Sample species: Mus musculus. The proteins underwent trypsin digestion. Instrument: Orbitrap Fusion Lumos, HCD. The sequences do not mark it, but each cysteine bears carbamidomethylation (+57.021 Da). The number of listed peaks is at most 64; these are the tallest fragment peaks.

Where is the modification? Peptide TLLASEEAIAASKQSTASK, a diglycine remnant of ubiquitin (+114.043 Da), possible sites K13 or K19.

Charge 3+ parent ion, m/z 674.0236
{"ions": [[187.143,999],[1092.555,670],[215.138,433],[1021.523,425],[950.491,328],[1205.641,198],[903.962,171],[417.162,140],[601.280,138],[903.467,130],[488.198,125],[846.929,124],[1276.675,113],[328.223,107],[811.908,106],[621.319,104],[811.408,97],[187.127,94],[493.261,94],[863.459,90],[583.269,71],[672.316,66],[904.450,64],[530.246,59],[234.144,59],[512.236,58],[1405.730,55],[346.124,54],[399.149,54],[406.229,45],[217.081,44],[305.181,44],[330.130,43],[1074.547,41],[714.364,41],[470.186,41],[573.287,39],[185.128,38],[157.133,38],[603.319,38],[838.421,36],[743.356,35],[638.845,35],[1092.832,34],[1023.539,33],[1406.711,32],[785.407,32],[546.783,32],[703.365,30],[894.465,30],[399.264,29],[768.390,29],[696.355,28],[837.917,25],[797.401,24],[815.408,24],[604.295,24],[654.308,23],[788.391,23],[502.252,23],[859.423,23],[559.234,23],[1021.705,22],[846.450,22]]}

The observation of y2 at 234.144, y5 at 493.261 and y6 at 621.319 is consistent with K13 and inconsistent with K19. Localized to K13: TLLASEEAIAASK[+114.0429]QSTASK.

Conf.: 99%
Ions assigned: 157.133: int LA-CO, 185.128: int LA, 187.143: a2, 215.138: b2, 217.081: int SE, 234.144: y2, 305.181: y3, 328.223: b3, 330.130: int EEA, 346.124: int SEE, 399.264: b4, 406.229: y4, 417.162: int ASEE, 493.261: y5, 502.252: y9-H2O++, 546.783: y10++, 603.319: y11++, 604.295: y6-NH3, 621.319: y6, 638.845: y12++, 703.365: y13++, 797.401: b8-H2O, 811.408: y15++, 811.908: y15++ iso1, 815.408: b8, 837.917: y16-H2O++, 838.421: y16-NH3++, 846.929: y16++, 863.459: y7, 894.465: y17-H2O++, 903.467: y17++, 903.962: y17++ iso1, 950.491: y8, 1021.523: y9, 1074.547: y10-H2O, 1092.555: y10, 1205.641: y11, 1276.675: y12, 1405.730: y13